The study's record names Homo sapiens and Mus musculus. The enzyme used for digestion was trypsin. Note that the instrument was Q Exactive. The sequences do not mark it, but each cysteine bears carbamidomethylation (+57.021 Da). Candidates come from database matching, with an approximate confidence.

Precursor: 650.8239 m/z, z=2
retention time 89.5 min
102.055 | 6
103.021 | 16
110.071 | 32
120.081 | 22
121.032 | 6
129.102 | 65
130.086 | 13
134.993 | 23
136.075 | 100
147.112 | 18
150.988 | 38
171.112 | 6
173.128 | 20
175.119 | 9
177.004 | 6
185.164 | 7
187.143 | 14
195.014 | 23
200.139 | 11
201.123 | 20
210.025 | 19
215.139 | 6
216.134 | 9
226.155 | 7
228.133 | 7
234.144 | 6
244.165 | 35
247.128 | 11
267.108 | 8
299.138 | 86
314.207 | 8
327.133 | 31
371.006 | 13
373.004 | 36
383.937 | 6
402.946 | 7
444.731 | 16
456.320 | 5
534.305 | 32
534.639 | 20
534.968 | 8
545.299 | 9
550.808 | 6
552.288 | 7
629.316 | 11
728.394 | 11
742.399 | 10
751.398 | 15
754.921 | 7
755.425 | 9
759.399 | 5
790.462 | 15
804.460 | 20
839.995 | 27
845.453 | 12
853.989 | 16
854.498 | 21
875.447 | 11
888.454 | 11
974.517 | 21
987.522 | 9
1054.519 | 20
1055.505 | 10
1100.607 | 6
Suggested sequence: YYVSKGLENID - highly likely, 90%
Mods: none
Chemical formula: C59H89N13O20
Error: -1.1 ppm
Matched intensity: 25%
Measured neutral mass: 1299.633 Da
Order not fixed by the main ion series: S4-N9, I10-D11
What each peak is:
136.075,imm. Y
299.138,a2
327.133,b2
974.517,y9
1054.519,b9
247.128,y2
875.447,y8
102.055,imm. E